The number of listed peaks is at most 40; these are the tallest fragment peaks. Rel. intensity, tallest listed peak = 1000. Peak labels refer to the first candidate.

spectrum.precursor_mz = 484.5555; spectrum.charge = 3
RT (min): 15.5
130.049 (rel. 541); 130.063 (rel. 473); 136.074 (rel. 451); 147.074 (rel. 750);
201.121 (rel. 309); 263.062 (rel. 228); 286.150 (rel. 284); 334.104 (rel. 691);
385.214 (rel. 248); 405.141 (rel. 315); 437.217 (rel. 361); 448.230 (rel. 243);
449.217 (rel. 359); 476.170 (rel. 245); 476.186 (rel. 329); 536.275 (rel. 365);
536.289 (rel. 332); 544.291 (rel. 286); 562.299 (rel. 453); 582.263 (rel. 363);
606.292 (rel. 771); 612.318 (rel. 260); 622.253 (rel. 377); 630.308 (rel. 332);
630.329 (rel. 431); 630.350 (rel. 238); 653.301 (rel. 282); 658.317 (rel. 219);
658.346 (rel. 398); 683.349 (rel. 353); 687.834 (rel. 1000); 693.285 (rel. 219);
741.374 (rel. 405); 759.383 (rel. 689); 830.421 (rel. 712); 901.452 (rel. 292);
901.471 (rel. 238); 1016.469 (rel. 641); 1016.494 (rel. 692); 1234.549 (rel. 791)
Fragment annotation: 147.074 y(1) +Q, 622.253 y(6), 693.285 y(7) +A, 385.214 b(3) +DLR, 658.317 b(5) +SW, 759.383 b(6) +T, 830.421 b(7) +A, 901.452 b(8) +A, 1016.469 b(9) +D, 582.263 b(10)^2+ +M[+15.9949], 1234.549 b(11) +A, 653.301 b(12)^2+ +A, 130.049 y(1)-NH3, 741.374 b(6)-H2O, 201.121 a(2), 630.329 a(5), 334.104 int(ADM[+15.9949]), 405.141 int(AADM[+15.9949])
Assignment: DLRSWTAADM[+15.9949]AAQ
Confidence: 99%
Other contenders: nothing close
Mods: oxidation on M10
Elemental formula: C60H94N18O22S
Precursor mass error: -4.4 ppm
Matched intensity: 49%
Cleavages seen: 9 of 12

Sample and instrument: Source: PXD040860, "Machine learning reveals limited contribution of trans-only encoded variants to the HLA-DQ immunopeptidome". The origin of the sample is Homo sapiens. Conditions of this sample: run type: fraction series; strain: IHW09060; material: HLA-homozygous B lymphoblastoid cells; medium: RPMI with 15% fetal bovine serum and sodium pyruvate; extract: HLA-DQ-bound peptides (SPVL3 antibody affinity eluate); fraction: RP-HPLC fraction 21. The spectra come from peptides that were not subjected to protease digestion. Data were collected on TripleTOF 5600.